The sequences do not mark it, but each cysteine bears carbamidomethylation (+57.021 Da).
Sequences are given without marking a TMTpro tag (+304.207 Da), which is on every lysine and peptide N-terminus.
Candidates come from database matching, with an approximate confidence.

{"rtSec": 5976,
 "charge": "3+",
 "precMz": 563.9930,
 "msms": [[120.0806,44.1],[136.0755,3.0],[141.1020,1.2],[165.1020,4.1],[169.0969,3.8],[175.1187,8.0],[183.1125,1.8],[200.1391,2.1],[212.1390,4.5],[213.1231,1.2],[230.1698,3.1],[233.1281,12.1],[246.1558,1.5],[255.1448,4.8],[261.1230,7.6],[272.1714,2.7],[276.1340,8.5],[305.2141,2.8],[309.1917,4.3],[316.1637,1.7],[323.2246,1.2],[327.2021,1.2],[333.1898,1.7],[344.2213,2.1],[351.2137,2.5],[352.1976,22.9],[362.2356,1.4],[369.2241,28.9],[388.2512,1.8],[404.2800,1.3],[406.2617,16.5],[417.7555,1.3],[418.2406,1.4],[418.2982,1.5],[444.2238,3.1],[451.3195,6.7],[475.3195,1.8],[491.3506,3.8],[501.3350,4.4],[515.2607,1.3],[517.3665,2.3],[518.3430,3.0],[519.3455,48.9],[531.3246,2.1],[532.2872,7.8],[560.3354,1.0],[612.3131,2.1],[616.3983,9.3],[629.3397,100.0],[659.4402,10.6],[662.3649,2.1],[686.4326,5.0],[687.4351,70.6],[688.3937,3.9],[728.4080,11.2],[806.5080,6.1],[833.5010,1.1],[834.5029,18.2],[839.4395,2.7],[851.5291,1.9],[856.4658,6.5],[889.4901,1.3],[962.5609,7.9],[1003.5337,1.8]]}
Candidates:
- TLPAFQVPYPPR - 99%
Calculated mass: 1688.9575 Da | Precursor error: -0.2 ppm | Backbone bonds with an ion: 11 of 11 | Organism: Mus musculus | Measured neutral mass: 1688.957 Da | Order taken from the database: none
Matched peaks:
- imm F, 120.08
- imm Y, 136.08
- int. PA-CO, 141.10
- int. PA, 169.10
- y1, 175.12
- int. PY-CO, 233.13
- y2-NH3, 255.14
- int. PY, 261.12
- y2, 272.17
- int. FQ, 276.13
- whole tag, 305.21
- int. PAF, 316.16
- y3-H2O, 351.21
- y3-NH3, 352.20
- y3, 369.22
- b1, 406.26
- int. PAFQ, 444.22
- a2, 491.35
- b2-H2O, 501.34
- y4-NH3, 515.26
- b2, 519.35
- y4, 532.29
- y5-NH3, 612.31
- b3, 616.40
- y5, 629.34
- a4, 659.44
- b4, 687.44
- y6, 728.41
- a5, 806.51
- b5, 834.50
- y7-NH3, 839.44
- y7, 856.47
- b6, 962.56
- y8, 1003.53

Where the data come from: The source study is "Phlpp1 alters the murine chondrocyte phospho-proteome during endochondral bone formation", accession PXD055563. Taxonomy: Mus musculus. Protein cleavage by trypsin. Instrument of acquisition: Orbitrap Fusion Lumos.